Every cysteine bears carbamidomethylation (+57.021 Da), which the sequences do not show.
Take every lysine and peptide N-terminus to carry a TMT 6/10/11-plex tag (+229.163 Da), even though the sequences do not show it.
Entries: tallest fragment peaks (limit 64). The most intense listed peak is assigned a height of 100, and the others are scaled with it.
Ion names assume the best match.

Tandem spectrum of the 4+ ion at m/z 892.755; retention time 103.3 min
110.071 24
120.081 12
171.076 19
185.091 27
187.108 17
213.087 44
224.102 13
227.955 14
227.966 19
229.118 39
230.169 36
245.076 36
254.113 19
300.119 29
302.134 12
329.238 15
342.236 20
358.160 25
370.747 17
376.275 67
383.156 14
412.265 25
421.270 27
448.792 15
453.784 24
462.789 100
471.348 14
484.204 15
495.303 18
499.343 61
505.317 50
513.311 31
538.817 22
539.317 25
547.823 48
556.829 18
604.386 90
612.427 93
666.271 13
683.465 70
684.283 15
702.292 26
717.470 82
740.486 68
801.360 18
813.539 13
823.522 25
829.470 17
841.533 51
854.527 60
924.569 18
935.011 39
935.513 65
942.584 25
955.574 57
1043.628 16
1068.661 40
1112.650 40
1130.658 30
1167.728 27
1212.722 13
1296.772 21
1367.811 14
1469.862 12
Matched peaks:
  376.275 y1 +K
  505.317 y2 +E
  604.386 y3 +V
  717.470 y4 +I
  854.527 y5 +H
  955.574 y6 +T
  1068.661 y7 +L
  1167.728 y8 +V
  1296.772 y9 +E
  1367.811 y10 +A
  935.011 y15²⁺
  329.238 b1 +V
  499.343 b3 +GI
  612.427 b4 +L
  683.465 b5 +A
  740.486 b6 +G
  841.533 b7 +T
  942.584 b8 +T
  1043.628 b9 +T
  1130.658 b10 +S
  823.522 b7-H2O
  924.569 b8-H2O
  1112.650 b10-H2O
  471.348 a3
  813.539 a7
  185.091 int(PD-CO)
  187.108 int(SV)
  213.087 int(PD)
  229.118 int(LD)
  245.076 int(DE)
  300.119 int(PDS)
  302.134 int(TAE)
  358.160 int(LDE)
  110.071 imm. H
  230.169 whole tag
  935.513 y15²⁺ 13C
Best candidate: VGILAGTTTSVLDELPDSTTAEVLTHIVEK
Assignment confidence: 0.90
Formula: C152[13C]8H269N35[15N]2O53; Neutral mass: 3566.991 Da; Order not shown by the fragments: G2-I3, V11-L15, P16-T20

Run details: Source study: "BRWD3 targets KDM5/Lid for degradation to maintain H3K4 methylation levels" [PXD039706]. Origin (species): Drosophila melanogaster. Experimental condition: material: embryos; time: 18-24 h after egg laying; extract: anti-HA immunoprecipitation; mixed conditions: BRWD3-HA IP and Oregon-R control IP, 3 replicates each. Digestion enzyme: trypsin. The measurements used Orbitrap Fusion as the mass spectrometer and HCD for fragmentation.